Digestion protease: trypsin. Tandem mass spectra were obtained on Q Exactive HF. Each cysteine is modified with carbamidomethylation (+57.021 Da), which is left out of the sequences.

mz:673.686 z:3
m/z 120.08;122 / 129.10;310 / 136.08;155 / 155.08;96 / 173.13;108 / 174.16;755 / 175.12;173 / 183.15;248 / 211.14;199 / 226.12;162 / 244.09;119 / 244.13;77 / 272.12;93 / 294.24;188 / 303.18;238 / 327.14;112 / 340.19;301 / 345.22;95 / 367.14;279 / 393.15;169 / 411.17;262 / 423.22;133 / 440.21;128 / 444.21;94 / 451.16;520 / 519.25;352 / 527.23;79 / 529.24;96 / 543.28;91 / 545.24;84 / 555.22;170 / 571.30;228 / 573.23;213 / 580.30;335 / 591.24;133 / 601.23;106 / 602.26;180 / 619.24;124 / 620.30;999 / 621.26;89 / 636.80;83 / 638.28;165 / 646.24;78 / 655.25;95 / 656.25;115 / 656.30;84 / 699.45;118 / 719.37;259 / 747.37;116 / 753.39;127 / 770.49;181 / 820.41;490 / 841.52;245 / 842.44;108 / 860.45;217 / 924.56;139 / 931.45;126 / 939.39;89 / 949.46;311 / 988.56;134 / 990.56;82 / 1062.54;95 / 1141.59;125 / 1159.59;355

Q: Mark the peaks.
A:
y1 +R 175.12
y2 +Q 303.18
y4 +SE 519.25
y5 +T 620.30
y6 +V 719.37
y7 +T 820.41
y8 +E 949.46
y9 +L 1062.54
y10 +P 1159.59
y10++ 580.30
b3 +ATA 244.13
b5 +AE 444.21
b6 +V 543.28
b8 +FG 747.37
b9 +L 860.45
y8-H2O 931.45
y10-H2O 1141.59
y10-H2O++ 571.30
b2-H2O 155.08
b3-H2O 226.12
b9-H2O 842.44
LP-CO internal 183.15
LP internal 211.14
AAE internal 272.12
PLE internal 340.19
imm. F 120.08

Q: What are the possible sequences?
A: ATAAEVFGLPLETVTSEQR
Estimated confidence: almost certain, 99%
Alternative assignments: none in contention

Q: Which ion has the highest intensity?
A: For m/z 620.30, the assignment is y5: the last 5 residues (TSEQR), charge 1+.

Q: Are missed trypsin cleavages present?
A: No missed sites.